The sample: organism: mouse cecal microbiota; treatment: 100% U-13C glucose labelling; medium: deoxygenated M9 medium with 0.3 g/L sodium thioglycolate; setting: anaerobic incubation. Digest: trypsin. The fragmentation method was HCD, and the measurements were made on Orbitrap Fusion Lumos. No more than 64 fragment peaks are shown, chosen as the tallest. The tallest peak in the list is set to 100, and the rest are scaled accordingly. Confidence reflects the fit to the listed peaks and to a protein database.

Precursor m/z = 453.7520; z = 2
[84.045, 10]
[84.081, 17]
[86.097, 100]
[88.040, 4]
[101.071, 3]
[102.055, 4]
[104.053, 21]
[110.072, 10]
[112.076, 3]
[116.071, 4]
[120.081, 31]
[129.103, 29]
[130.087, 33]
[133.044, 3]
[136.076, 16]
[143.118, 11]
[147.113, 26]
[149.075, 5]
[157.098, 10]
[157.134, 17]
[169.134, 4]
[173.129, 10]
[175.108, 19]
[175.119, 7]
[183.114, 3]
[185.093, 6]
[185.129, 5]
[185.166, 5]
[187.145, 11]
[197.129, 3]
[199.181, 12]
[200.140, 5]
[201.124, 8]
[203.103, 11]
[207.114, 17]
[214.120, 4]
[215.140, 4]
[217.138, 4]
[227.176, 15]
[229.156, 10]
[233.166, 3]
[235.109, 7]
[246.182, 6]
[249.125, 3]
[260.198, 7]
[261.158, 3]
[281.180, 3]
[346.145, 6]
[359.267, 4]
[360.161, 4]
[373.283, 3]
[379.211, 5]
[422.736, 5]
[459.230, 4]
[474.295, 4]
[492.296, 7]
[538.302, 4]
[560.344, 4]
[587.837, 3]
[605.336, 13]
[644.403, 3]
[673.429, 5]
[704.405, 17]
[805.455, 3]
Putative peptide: TTVMDLVK (99%)
PTMs: none
Molecular formula: C39H71N9O13S
Calculated monoisotopic mass: 905.4892 Da
Mass error: +0.3 ppm
Explained intensity: 56%
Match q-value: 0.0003
Neutral mass: 905.489 Da
Residues whose order the peaks leave open: none
Ions assigned:
[84.045, 10] [?]
[84.081, 17] [imm K-NH3]
[86.097, 100] [imm L/I]
[88.040, 4] [imm D]
[101.071, 3] [?]
[102.055, 4] [?]
[104.053, 21] [imm M]
[110.072, 10] [?]
[112.076, 3] [?]
[116.071, 4] [?]
[120.081, 31] [?]
[129.103, 29] [y1-H2O]
[130.087, 33] [y1-NH3]
[133.044, 3] [?]
[136.076, 16] [?]
[143.118, 11] [?]
[147.113, 26] [y1]
[149.075, 5] [?]
[157.098, 10] [?]
[157.134, 17] [?]
[169.134, 4] [?]
[173.129, 10] [internal-TV-CO]
[175.108, 19] [a2]
[175.119, 7] [?]
[183.114, 3] [internal-TV-H2O]
[185.093, 6] [b2-H2O]
[185.129, 5] [?]
[185.166, 5] [?]
[187.145, 11] [?]
[197.129, 3] [?]
[199.181, 12] [?]
[200.140, 5] [?]
[201.124, 8] [internal-TV]
[203.103, 11] [b2]
[207.114, 17] [?]
[214.120, 4] [?]
[215.140, 4] [?]
[217.138, 4] [?]
[227.176, 15] [?]
[229.156, 10] [y2-NH3]
[233.166, 3] [?]
[235.109, 7] [?]
[246.182, 6] [y2]
[249.125, 3] [?]
[260.198, 7] [?]
[261.158, 3] [?]
[281.180, 3] [?]
[346.145, 6] [internal-VMD]
[359.267, 4] [y3]
[360.161, 4] [internal-MDL]
[373.283, 3] [?]
[379.211, 5] [?]
[422.736, 5] [?]
[459.230, 4] [internal-VMDL]
[474.295, 4] [y4]
[492.296, 7] [?]
[538.302, 4] [?]
[560.344, 4] [?]
[587.837, 3] [?]
[605.336, 13] [y5]
[644.403, 3] [?]
[673.429, 5] [?]
[704.405, 17] [y6]
[805.455, 3] [y7]